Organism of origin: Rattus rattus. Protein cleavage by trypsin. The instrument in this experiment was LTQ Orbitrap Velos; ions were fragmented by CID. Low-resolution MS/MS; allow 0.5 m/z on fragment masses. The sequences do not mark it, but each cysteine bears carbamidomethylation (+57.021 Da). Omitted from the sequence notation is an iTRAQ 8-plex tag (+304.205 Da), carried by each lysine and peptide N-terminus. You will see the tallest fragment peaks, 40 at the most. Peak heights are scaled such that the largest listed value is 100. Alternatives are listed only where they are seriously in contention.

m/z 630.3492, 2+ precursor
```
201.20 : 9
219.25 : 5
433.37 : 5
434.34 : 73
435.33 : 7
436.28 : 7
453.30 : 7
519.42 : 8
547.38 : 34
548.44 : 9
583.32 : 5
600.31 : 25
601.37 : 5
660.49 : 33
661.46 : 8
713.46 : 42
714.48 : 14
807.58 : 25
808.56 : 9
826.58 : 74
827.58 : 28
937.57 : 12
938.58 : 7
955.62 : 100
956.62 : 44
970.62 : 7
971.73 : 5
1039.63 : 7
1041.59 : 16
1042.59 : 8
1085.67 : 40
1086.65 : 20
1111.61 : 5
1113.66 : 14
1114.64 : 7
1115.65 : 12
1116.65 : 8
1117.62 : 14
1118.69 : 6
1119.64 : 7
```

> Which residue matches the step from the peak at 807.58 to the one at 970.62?
The two peaks differ by 163.04; this matches tyrosine (Y), residue mass 163.06.

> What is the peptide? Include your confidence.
{"EILFYDR": "99%"}

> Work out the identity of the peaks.
434.34 [b1] | 453.30 [y3] | 519.42 [a2] | 547.38 [b2] | 548.44 [b2 M+1] | 583.32 [y4-NH3] | 600.31 [y4] | 601.37 [y4 M+1] | 660.49 [b3] | 661.46 [b3 M+1] | 713.46 [y5] | 714.48 [y5 M+1] | 807.58 [b4] | 826.58 [y6] | 827.58 [y6 M+1] | 970.62 [b5] | 971.73 [b5 M+1] | 1085.67 [b6] | 1086.65 [b6 M+1]

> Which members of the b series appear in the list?
b1, b2, b3, b4, b5 and b6.